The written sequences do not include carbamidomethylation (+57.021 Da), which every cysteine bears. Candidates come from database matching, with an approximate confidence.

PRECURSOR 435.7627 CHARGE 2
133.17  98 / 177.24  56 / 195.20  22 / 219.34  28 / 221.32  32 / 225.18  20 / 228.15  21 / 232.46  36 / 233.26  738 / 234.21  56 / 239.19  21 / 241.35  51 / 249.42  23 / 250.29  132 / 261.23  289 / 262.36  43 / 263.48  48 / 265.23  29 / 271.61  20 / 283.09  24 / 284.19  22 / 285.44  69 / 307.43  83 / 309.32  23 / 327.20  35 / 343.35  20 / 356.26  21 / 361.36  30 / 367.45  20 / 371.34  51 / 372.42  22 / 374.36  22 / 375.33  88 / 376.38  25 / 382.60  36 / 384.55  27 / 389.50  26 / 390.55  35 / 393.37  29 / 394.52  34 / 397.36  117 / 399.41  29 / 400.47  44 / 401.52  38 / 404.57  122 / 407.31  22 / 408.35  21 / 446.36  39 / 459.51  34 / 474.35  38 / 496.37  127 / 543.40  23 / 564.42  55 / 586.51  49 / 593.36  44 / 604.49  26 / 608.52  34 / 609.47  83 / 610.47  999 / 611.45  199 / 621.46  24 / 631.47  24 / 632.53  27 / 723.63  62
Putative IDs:
  IFNVHIK (confidence 90%)
Modified residues: none; Monoisotopic mass: 869.5123 Da; Precursor mass error: -1.7 ppm; Species: Saccharomyces cerevisiae; Residues whose order the peaks leave open: I1-F2, I6-K7
Fragment matches:
ion	m/z
a2	233.26
b2	261.23
b3	375.33
b3 M+1	376.38
y3	397.36
b4	474.35
y4	496.37
y5	610.47
b5	611.45

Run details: The material is from Saccharomyces cerevisiae. Experimental condition: material: cells; medium: synthetic complete medium (SILAC light/heavy); time: early logarithmic phase. The protein sample was treated with trypsin for digestion. Mass spectrometer: LTQ Orbitrap Velos. Fragmentation method: CID. The fragment scans are low resolution (about ±0.5 m/z).